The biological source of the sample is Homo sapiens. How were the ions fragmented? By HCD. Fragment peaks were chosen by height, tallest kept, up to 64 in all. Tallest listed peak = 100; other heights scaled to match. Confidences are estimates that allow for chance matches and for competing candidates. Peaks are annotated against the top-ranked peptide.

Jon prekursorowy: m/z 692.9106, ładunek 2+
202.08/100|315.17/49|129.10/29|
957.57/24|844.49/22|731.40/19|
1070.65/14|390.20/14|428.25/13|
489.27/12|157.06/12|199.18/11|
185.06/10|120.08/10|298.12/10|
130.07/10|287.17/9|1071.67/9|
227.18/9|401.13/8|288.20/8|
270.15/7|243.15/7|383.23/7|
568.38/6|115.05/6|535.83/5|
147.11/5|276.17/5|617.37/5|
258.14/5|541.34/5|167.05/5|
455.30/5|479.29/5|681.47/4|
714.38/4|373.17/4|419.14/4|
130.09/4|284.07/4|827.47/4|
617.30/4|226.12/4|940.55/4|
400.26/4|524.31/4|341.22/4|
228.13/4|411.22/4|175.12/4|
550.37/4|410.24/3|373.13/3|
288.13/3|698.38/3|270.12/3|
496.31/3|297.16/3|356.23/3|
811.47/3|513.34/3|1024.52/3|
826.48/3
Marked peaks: y1 147.11; y3 390.20; y4 489.27; y5 617.37; y6 731.40; y7 844.49; y8 957.57; y8 2+ 479.29; y9 1070.65; y9 2+ 535.83; b2 202.08; b3 315.17; b4 428.25; b5 541.34; y1-H2O 129.10; y1-NH3 130.09; y2-H2O 258.14; y3-NH3 373.17; y7-H2O 826.48; y8-NH3 940.55; b2-NH3 185.06; b3-H2O 297.16; b4-H2O 410.24; b4-NH3 411.22; b5-NH3 524.31; a3 287.17; a4 400.26; a5 513.34; internal IL-CO 199.18; internal IL 227.18; internal NI 228.13; internal NK 243.15; internal NIL 341.22; internal INK 356.23; internal INKV 455.30
Possible sequences:
#1 SNILLINKVNEK (99%)
Error: -1.4 ppm
Share of listed intensity explained: 73%
From protein: Guanine deaminase (GDA, Q9Y2T3)
Neutral mass: 1383.807 Da